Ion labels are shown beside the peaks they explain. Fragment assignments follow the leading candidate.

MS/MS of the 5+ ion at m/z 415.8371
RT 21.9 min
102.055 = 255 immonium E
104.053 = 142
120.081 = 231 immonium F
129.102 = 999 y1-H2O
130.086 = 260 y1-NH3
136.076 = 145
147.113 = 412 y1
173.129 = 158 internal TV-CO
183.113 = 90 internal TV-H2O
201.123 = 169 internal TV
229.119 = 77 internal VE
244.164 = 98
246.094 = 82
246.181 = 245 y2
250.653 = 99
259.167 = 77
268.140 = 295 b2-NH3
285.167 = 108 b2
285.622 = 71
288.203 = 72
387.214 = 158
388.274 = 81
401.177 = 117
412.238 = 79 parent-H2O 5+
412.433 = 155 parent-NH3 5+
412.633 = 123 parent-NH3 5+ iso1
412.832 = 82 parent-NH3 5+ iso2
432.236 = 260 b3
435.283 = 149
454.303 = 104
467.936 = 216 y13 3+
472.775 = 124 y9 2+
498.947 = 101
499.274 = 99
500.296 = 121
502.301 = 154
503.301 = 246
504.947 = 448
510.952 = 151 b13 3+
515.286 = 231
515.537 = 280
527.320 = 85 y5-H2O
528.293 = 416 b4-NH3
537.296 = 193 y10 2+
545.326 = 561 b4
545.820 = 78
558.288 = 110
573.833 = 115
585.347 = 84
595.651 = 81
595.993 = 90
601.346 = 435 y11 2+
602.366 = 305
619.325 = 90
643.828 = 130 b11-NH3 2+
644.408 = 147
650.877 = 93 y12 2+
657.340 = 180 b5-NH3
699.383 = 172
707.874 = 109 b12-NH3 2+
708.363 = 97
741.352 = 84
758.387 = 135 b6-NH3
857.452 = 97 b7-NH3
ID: QRFLETVKEGDKVEGIVK 0.50; QRFLETVKEGDKVEGLVK 0.50
The sequence fits with Ile and with Leu.
Measured neutral mass: 2074.149 Da

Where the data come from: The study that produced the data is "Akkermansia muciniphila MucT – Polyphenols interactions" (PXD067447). The sample was sourced from Akkermansia muciniphila ATCC BAA-835. Sample conditions: strain: MucT (ATCC BAA-835); material: cells; medium: basal medium; treatment: vehicle control; time: 21 h. The peptides come from proteins digested with trypsin. Recorded with HCD fragmentation (instrument: Orbitrap Exploris 480).